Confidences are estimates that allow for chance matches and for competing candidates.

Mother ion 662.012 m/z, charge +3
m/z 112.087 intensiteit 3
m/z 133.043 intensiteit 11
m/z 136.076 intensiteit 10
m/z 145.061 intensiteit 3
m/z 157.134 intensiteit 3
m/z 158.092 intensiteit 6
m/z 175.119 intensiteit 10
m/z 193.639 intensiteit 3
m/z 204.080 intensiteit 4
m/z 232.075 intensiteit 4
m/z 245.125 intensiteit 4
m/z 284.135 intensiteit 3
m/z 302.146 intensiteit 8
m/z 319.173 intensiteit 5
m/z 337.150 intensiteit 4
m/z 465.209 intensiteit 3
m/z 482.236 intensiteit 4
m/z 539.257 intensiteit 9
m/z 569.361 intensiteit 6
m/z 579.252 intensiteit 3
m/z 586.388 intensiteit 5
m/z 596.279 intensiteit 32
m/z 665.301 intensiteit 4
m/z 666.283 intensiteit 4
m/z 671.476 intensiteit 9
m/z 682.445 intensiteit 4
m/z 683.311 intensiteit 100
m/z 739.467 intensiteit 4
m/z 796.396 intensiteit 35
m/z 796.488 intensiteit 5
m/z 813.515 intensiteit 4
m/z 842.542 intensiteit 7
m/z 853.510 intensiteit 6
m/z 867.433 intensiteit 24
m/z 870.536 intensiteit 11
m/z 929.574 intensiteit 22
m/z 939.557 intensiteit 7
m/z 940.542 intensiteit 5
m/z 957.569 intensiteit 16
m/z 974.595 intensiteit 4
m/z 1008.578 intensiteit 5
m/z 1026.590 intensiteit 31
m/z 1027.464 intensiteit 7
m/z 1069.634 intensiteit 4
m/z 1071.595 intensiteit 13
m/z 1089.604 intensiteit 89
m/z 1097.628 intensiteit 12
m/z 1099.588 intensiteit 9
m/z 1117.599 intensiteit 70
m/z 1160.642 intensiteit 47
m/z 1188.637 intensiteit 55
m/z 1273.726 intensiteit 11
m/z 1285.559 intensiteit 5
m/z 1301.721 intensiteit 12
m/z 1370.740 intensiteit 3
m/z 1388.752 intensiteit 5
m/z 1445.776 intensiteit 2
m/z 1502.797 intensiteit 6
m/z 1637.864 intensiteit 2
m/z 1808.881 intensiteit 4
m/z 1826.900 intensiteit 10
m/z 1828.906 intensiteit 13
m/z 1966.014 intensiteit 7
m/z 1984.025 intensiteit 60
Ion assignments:
- y1 +R, 175.119
- y3 +GS, 319.173
- y4 +Y, 482.236
- y5 +G, 539.257
- y6 +G, 596.279
- y7 +S, 683.311
- y8 +I, 796.396
- y9 +A, 867.433
- y10 +C[+57.0215], 1027.464
- y14, 1285.559
- b1²⁺ +[+229.1629]-R, 193.639
- b3 +IS, 586.388
- b6 +IGG, 813.515
- b7 +G, 870.536
- b8 +S, 957.569
- b9 +C[+57.0215], 1117.599
- b10 +A, 1188.637
- b11 +I, 1301.721
- b12 +S, 1388.752
- b13 +G, 1445.776
- b14 +G, 1502.797
- y1-NH3, 158.092
- y2-NH3, 245.125
- y3-NH3, 302.146
- y4-NH3, 465.209
- y6-NH3, 579.252
- y7-H2O, 665.301
- y7-NH3, 666.283
- b3-NH3, 569.361
- b4-NH3, 682.445
- b5-NH3, 739.467
- b6-NH3, 796.488
- b7-NH3, 853.510
- b8-H2O, 939.557
- b8-NH3, 940.542
- b9-H2O, 1099.588
- b12-H2O, 1370.740
- a7, 842.542
- a8, 929.574
- a9, 1089.604
- a10, 1160.642
- a11, 1273.726
- p, 1984.025
- internal GS, 145.061
- internal C[+57.0215]A-CO, 204.080
- internal C[+57.0215]A, 232.075
- imm R-NH3, 112.087
- imm C(cam), 133.043
- imm Y, 136.076
Peptide call: [+229.1629]-RISIGGGSC[+57.0215]AISGGYGSR
Assignment confidence: high
Molecular formula: C79[13C]4H139N26[15N]O27S

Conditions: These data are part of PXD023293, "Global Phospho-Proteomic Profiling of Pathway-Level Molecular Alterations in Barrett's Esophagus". Sample species: Homo sapiens. Sample conditions: material: esophageal biopsy; multiplexed: Barrett's esophagus, paired adjacent normal and non-Barrett's control biopsies. The protease used was trypsin. MS used: Q Exactive HF-X. Processing: isotope clusters collapsed and converted to charge 1; other peaks left as measured.